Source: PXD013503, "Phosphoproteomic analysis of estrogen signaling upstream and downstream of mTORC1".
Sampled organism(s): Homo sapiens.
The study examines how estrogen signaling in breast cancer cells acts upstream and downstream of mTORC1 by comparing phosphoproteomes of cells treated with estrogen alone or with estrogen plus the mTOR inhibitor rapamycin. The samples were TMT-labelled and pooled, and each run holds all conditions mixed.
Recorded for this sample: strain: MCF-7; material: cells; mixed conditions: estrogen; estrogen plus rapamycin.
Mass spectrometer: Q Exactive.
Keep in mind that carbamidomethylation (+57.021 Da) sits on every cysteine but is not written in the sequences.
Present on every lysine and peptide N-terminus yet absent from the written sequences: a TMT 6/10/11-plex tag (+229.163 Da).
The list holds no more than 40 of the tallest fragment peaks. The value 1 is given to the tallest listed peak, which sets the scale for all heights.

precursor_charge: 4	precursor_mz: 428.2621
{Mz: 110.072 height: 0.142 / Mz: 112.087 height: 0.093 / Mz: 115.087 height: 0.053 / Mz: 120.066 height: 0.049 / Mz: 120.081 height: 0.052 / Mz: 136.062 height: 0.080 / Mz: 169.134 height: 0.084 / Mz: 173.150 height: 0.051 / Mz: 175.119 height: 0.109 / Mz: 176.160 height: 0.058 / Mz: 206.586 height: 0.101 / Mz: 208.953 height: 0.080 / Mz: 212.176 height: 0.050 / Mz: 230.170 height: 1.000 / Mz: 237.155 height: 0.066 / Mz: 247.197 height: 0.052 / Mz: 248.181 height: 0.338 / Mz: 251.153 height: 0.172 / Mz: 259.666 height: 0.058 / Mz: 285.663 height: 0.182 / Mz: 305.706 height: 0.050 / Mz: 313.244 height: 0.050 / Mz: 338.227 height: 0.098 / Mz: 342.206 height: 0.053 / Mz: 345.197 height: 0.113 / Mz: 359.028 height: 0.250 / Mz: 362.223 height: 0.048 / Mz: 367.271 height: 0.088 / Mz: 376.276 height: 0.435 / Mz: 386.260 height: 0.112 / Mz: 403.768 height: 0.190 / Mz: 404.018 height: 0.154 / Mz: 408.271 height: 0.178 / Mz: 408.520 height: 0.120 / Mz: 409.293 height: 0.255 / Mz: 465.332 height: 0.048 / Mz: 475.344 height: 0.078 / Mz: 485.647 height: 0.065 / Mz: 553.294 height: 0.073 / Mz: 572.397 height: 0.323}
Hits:
- DRS(ph)LKPVK: 99%
Modifications: phosphorylation on S3
Molecular formula: C65[13C]12H136N16[15N]3O21P
Calculated mass: 1709.0209 Da
Mass error: -1.0 ppm
Intensity explained: 50%
Protein match: Pleckstrin homology domain-containing family A member 7 (PLEKHA7, Q6IQ23)
Location: 678-685
Organism: Homo sapiens
Measured neutral mass: 1709.019 Da
Order not shown by the fragments: S3-L4
What each peak is: y1+ (376.276), y2+ (475.344), y3+ (572.397), y4++ (465.332), b1+ (345.197), b2++ (251.153), b3-H3PO4++ (285.663), b4-H3PO4++ (342.206), precursor-H3PO4++++ (403.768), R-NH3 immonium (112.087), whole tag (230.170), precursor-H3PO4++++ iso1 (404.018)